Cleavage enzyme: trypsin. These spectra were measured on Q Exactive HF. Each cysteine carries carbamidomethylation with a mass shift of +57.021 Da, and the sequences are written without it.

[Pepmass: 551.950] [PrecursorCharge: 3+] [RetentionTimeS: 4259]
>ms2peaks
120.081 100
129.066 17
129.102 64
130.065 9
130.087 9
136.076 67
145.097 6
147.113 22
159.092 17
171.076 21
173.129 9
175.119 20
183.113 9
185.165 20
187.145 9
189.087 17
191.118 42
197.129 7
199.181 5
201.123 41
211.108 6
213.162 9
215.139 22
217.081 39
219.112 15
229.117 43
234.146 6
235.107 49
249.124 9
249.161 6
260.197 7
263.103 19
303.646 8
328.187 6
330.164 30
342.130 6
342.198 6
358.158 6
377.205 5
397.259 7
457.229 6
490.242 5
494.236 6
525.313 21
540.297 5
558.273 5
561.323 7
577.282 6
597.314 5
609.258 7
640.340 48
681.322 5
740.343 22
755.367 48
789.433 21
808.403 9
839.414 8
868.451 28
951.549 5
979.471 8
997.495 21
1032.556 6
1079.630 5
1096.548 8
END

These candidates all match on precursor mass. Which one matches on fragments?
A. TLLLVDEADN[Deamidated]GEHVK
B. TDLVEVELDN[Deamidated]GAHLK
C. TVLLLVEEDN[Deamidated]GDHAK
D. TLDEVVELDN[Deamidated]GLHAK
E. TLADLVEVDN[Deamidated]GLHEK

B

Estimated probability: 99%
Peak annotations: 129.102 -> y1-H2O, 130.087 -> y1-NH3, 147.113 -> y1, 189.087 -> a2, 217.081 -> b2, 260.197 -> y2, 328.187 -> int(DLV), 330.164 -> b3, 358.158 -> int(EVE), 397.259 -> y3, 457.229 -> int(DLVE), 490.242 -> y9-H2O 2+, 525.313 -> y5, 558.273 -> b5, 640.340 -> y6, 755.367 -> y7, 868.451 -> y8, 979.471 -> y9-H2O, 997.495 -> y9, 1096.548 -> y10